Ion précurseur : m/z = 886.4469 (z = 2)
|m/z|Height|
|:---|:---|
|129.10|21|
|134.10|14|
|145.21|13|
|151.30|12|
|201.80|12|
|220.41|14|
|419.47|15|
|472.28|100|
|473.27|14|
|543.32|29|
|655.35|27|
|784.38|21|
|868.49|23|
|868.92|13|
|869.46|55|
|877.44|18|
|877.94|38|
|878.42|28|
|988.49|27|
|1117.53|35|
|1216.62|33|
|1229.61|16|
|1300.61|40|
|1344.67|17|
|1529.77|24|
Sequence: KNNAQVEESTQAPEVK
Probability correct: 0.90
Modified residues: none | Chemical formula: C73H122N22O29 | Error: +2.5 ppm | Cleavages seen: 7 of 15 | Cleavage: one end was not made by the enzyme
Matched peaks:
129.10 y1-H2O+
472.28 y4+
543.32 y5+
655.35 b6+
784.38 b7+
877.44 p-H2O++
877.94 p-NH3++
988.49 y9+
1117.53 y10+
1216.62 y11+
1300.61 b12+
1344.67 y12+
1529.77 y14+

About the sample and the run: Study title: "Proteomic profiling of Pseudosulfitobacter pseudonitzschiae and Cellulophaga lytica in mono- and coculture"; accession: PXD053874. Organisms in this study: Cellulophaga lytica and Pseudosulfitobacter pseudonitzschiae. Sample conditions: material: cells from agar colonies; medium: RMAR agar (1.2% agar). The proteins underwent trypsin digestion. Instrument = Orbitrap Exploris 480; fragmentation = HCD.